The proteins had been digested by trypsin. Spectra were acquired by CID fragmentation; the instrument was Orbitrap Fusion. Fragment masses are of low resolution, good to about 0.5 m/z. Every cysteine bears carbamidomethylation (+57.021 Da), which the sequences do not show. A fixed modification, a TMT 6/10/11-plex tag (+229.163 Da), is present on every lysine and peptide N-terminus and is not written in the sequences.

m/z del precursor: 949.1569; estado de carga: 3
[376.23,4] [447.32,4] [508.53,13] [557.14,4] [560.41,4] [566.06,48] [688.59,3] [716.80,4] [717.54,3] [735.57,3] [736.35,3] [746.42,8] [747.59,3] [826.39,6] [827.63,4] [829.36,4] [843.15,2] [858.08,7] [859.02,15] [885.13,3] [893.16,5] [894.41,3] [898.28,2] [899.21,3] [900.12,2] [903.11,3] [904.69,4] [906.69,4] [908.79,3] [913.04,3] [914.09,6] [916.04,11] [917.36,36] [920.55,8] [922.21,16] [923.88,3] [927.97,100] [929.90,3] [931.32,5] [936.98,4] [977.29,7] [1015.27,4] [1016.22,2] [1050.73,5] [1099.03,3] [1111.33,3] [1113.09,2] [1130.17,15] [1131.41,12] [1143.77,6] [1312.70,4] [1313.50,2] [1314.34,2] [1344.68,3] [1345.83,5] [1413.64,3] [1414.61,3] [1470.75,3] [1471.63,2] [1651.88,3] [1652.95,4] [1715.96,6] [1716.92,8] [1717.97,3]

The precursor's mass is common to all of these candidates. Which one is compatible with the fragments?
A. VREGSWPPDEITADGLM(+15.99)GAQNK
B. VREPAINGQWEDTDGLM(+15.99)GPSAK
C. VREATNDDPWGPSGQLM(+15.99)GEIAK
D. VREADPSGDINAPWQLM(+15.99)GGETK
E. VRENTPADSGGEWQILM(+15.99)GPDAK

Choice C (VREATNDDPWGPSGQLM(+15.99)GEIAK).

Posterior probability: 99%
Assigned peaks:
376.23 y1
508.53 b7²⁺
560.41 y3
566.06 b8²⁺
716.80 y12²⁺
746.42 y5
747.59 y5+i
916.04 y15²⁺
920.55 b15²⁺
1015.27 b7
1016.22 b7+i
1130.17 b8
1413.64 b10
1470.75 b11
1471.63 b11+i
1715.96 y14
1716.92 y14+i